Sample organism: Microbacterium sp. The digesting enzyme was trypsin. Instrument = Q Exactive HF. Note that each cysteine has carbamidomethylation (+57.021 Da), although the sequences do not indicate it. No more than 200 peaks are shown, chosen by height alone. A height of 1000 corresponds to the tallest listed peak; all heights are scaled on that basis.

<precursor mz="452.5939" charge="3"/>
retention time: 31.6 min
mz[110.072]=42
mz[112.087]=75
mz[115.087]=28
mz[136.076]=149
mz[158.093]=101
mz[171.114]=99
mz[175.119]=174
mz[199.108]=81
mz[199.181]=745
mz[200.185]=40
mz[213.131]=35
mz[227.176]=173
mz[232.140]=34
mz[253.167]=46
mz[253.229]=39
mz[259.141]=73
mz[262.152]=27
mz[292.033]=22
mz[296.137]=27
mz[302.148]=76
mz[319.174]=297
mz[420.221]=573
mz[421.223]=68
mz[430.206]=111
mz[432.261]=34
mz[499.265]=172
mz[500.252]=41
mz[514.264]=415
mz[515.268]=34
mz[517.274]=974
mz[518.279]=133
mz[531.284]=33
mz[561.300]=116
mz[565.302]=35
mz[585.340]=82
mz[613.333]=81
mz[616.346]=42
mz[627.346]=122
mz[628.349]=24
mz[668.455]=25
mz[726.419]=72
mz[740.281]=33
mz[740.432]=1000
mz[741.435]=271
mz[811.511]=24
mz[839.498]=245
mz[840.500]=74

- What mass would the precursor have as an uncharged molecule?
  1354.760 Da, where the mass equals 3 times (m/z − 1.00728).

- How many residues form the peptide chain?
  Residues: 12.

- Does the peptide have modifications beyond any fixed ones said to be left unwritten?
  None.

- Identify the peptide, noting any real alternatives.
  LILREDVPTSGR
Match probability: 0.99
Other candidates: none

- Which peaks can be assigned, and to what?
  112.087  imm R-17
158.093  y1-17
171.114  internal-PT-28
175.119  y1
199.108  internal-PT
199.181  a2
200.185  a2 M+1
227.176  b2
232.140  y2
259.141  y5^2
302.148  y3-17
319.174  y3
420.221  y4
421.223  y4 M+1
499.265  y5-18
500.252  y5-17
514.264  internal-LRED
515.268  internal-LRED M+1
517.274  y5
518.279  y5 M+1
565.302  y10^2
613.333  y11-17^2
616.346  y6
740.432  b6
741.435  b6 M+1
811.511  a7
839.498  b7
840.500  b7 M+1

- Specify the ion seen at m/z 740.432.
  The peak at m/z 740.432 belongs to b6, i.e. the first 6 residues (LILRED), charge 1+.

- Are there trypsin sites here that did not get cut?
  1: after R4.

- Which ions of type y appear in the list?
  y1, y2, y3, y4, y5, y6 and y10.

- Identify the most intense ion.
  The annotation at m/z 740.432 is b6, which stands for the first 6 residues (LILRED), charge 1+.